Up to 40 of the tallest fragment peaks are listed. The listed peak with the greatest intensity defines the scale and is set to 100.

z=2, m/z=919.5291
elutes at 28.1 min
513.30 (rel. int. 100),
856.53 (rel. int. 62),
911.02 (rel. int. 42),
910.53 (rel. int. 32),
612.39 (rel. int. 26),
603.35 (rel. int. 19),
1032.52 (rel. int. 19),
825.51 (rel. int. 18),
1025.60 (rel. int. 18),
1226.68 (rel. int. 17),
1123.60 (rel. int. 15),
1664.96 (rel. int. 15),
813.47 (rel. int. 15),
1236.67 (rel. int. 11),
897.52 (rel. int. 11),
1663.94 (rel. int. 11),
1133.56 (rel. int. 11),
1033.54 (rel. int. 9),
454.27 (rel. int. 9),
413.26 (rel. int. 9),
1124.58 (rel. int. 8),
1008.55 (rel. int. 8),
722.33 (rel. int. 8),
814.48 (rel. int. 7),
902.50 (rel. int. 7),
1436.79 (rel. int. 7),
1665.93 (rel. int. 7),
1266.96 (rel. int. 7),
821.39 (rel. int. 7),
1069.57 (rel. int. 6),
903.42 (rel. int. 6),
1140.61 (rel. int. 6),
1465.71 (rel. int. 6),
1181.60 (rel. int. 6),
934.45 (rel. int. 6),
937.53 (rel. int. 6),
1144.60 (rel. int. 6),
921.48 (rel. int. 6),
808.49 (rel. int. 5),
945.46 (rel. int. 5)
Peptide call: LGTLSLLDAEGRPVAVAR (0.90)
Modified residues: none
Chemical formula: C80H140N24O25
Error: +0.8 ppm
Bond coverage: 5 of 17
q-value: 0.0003
Stretches of unproven order: L1-L7, A9-E10, G11-R12, P13-A17
Fragment matches:
454.27,b5-18
513.30,y10^2
612.39,y6
808.49,y8-17
813.47,b8
825.51,y8
910.53,p-18^2
911.02,p-17^2
937.53,y9-17
1008.55,y10-17
1025.60,y10
1123.60,y11-17
1140.61,y11
1226.68,b12
1236.67,y12-17
1436.79,y14-17
1663.94,b17
1664.96,b17 M+1

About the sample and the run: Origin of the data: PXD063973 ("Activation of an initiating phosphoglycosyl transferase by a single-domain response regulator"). Derived from Myxococcus xanthus DK 1622. Sample details: strain: DK1622 background; material: cells. Protein digestion was performed with trypsin. The fragmentation method was HCD, and the measurements were made on Orbitrap Exploris 480.